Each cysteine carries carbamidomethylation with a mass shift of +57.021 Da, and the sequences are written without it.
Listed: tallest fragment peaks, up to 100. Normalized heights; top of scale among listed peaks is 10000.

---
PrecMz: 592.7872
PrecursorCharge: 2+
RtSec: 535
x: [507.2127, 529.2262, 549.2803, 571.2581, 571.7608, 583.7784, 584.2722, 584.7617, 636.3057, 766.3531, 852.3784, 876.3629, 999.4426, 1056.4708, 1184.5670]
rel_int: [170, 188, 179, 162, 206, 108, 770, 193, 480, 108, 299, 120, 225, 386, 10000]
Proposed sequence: KGFSESGPYGR (probable, 90%)
Chemical formula: C52H77N15O17; Error: -2.0 ppm; Share of listed intensity explained: 92%; Protein's organism: Akkermansia muciniphila
Matched peaks: 549.2803 (y5); 852.3784 (y8); 999.4426 (y9); 1056.4708 (y10); 636.3057 (b6); 583.7784 (precursor-H2O^2); 584.2722 (precursor-NH3^2); 1184.5670 (precursor)

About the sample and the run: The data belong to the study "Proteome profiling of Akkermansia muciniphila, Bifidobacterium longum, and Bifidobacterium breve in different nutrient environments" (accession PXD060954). This one is from Akkermansia muciniphila ATCC BAA-835. Experimental condition: strain: ATCC BAA-835; treatment: monoculture; medium: BHI base medium; material: cell pellet; time: 24 h. The proteins were cleaved with trypsin. The peptides were measured on timsTOF Pro.